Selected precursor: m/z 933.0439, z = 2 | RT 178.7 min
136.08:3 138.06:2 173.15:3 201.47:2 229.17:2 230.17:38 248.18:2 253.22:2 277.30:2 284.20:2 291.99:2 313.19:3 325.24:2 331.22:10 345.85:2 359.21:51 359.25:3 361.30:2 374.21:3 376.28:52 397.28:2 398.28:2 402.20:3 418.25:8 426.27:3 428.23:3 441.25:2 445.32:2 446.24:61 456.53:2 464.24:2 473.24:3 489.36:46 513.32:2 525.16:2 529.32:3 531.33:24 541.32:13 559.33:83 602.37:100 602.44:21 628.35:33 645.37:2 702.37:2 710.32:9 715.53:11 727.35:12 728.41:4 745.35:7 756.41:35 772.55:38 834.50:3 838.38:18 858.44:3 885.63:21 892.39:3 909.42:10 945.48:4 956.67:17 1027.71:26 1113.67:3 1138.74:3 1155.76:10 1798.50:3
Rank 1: [+229.1629]-ESLC[+47.9847]QAALGLILK[+229.1629]
Assignment confidence: 90%
Other contenders: none
Modified residues: a TMT 6/10/11-plex tag on the N-terminus, trioxidation on C4 and a TMT 6/10/11-plex tag on K13; Elemental formula: C76[13C]8H147N17[15N]2O25S; Theoretical neutral mass: 1864.0745 Da; Precursor mass error: -0.7 ppm; Matched intensity: 69%; Cleavages seen: 12 of 12; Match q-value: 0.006; From protein: Methylcrotonoyl-CoA carboxylase subunit alpha, mitochondrial (MCCC1, Q96RQ3); Location: 506-518
Identified fragments: [(230.17, "cleaved tag"), (284.20, "internal LGL"), (313.19, "internal AALG"), (331.22, "a1"), (359.21, "b1"), (359.25, "y1-NH3"), (376.28, "y1"), (397.28, "internal LGLI"), (418.25, "a2"), (428.23, "b2-H2O"), (446.24, "b2"), (489.36, "y2"), (531.33, "a3"), (541.32, "b3-H2O"), (559.33, "b3"), (602.44, "y3"), (645.37, "y10-NH3^2+"), (710.32, "b4"), (715.53, "y4"), (772.55, "y5"), (838.38, "b5"), (885.63, "y6"), (892.39, "b6-NH3"), (909.42, "b6"), (956.67, "y7"), (1027.71, "y8"), (1138.74, "y9-NH3"), (1155.76, "y9")]

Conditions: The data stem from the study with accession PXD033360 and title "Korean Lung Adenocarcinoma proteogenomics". Sample organism: Homo sapiens. Sample conditions: material: lung tissue; clinical group: never-smoker lung adenocarcinoma without EGFR or ALK alteration; extract: tryptic peptides, high-pH reversed-phase fraction, global proteome; fraction: 6. The digest was prepared with trypsin. MS/MS on Q Exactive, fragmentation by HCD.